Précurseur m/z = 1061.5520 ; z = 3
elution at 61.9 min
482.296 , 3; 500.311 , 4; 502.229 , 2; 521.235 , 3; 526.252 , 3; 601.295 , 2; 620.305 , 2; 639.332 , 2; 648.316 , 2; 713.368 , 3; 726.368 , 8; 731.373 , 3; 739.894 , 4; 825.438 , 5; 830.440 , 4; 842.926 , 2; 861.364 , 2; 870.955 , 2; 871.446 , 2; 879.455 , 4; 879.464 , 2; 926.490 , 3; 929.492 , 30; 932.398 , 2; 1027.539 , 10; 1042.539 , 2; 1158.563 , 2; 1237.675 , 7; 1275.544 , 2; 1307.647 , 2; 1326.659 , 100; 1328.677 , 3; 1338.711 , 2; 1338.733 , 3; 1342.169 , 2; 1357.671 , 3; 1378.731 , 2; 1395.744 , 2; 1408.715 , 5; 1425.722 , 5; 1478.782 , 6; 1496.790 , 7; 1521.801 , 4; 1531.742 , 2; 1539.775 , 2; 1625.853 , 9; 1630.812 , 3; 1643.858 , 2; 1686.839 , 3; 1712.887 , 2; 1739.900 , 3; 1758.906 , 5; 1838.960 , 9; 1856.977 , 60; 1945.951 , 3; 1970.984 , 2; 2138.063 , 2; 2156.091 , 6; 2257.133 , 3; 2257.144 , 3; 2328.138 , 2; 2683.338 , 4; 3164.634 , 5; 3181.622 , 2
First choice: ILVSSPNTNTPITGTFNVPADAFVSLTDYK [99%]
Modified residues: none; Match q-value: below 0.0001; From protein: T9SS C-terminal target domain-containing protein (D1632_17425, A0A3M7L956); Protein positions: 1359-1388; Species: Chryseobacterium nematophagum; Observed mass: 3181.634 Da; Stretches of unproven order: I1-S5, P6-N9, P11-I12, P19-A20, D21-F23, T27-K30
Fragment matches:
482.296 , 3 (b5-18); 500.311 , 4 (b5); 502.229 , 2 (int. PADAF); 521.235 , 3 (n/a); 526.252 , 3 (y4); 601.295 , 2 (int. PADAFV); 620.305 , 2 (n/a); 639.332 , 2 (y5); 648.316 , 2 (n/a); 713.368 , 3 (y13(2+)); 726.368 , 8 (y6); 731.373 , 3 (n/a); 739.894 , 4 (n/a); 825.438 , 5 (y7); 830.440 , 4 (n/a); 842.926 , 2 (n/a); 861.364 , 2 (n/a); 870.955 , 2 (n/a); 871.446 , 2 (n/a); 879.455 , 4 (n/a); 879.464 , 2 (n/a); 926.490 , 3 (b9); 929.492 , 30 (n/a); 932.398 , 2 (n/a); 1027.539 , 10 (b10); 1042.539 , 2 (n/a); 1158.563 , 2 (y10); 1237.675 , 7 (b12); 1275.544 , 2 (n/a); 1307.647 , 2 (n/a); 1326.659 , 100 (y12); 1328.677 , 3 (n/a); 1338.711 , 2 (n/a); 1338.733 , 3 (b13); 1342.169 , 2 (y25(2+)); 1357.671 , 3 (n/a); 1378.731 , 2 (b14-17); 1395.744 , 2 (b14); 1408.715 , 5 (y13-17); 1425.722 , 5 (y13); 1478.782 , 6 (b15-18); 1496.790 , 7 (b15); 1521.801 , 4 (n/a); 1531.742 , 2 (n/a); 1539.775 , 2 (y14); 1625.853 , 9 (b16-18); 1630.812 , 3 (n/a); 1643.858 , 2 (b16); 1686.839 , 3 (y15); 1712.887 , 2 (n/a); 1739.900 , 3 (b17-18); 1758.906 , 5 (n/a); 1838.960 , 9 (b18-18); 1856.977 , 60 (b18); 1945.951 , 3 (y18); 1970.984 , 2 (n/a); 2138.063 , 2 (y20-18); 2156.091 , 6 (y20); 2257.133 , 3 (n/a); 2257.144 , 3 (y21); 2328.138 , 2 (n/a); 2683.338 , 4 (y25); 3164.634 , 5 (n/a); 3181.622 , 2 (n/a)

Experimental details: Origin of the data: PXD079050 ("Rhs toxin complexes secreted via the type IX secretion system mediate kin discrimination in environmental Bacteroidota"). In terms of species, the sample is from Chryseobacterium nematophagum. Experimental condition: material: culture supernatant (secreted proteins); genotype: wild type; time: overnight culture; extract: TCA precipitation. Digested with trypsin. Acquisition instrument: timsTOF HT.